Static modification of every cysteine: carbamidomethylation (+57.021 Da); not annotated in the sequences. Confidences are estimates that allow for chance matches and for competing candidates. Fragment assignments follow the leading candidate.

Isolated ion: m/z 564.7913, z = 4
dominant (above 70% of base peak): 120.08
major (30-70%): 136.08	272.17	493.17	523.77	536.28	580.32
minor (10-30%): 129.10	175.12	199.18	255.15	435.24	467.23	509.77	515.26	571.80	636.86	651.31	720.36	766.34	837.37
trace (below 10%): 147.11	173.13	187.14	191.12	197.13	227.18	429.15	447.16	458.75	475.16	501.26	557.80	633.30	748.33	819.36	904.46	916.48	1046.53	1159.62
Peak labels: 120.08 -> immonium F; 136.08 -> immonium Y; 175.12 -> y1; 199.18 -> int. LI-CO; 227.18 -> int. LI; 255.15 -> y2-NH3; 272.17 -> y2; 435.24 -> y3; 467.23 -> b7²⁺; 515.26 -> b8-NH3²⁺; 523.77 -> b8²⁺; 536.28 -> y4; 571.80 -> b9-NH3²⁺; 580.32 -> b9²⁺; 633.30 -> y5-H2O; 636.86 -> b10²⁺; 651.31 -> y5; 748.33 -> y6-H2O; 766.34 -> y6; 819.36 -> y7-H2O; 837.37 -> y7; 1046.53 -> b8; 1159.62 -> b9
Best candidate: YKRNENQLIIFADDTYPR (confident)
Elemental formula: C101H154N28O31
Theoretical neutral mass: 2255.1335 Da
Organism: Homo sapiens
Observed mass: 2255.136 Da
Order not fixed by the main ion series: Y1-Q7

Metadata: Sampled organism(s): Homo sapiens. Experimental condition: material: peripheral blood mononuclear cells; treatment: inflammatory stimulation plus dexamethasone; extract: nuclear proteins; method: Q Exactive LC-MS/MS. The sample was digested using trypsin. The experiment used HCD for fragmentation.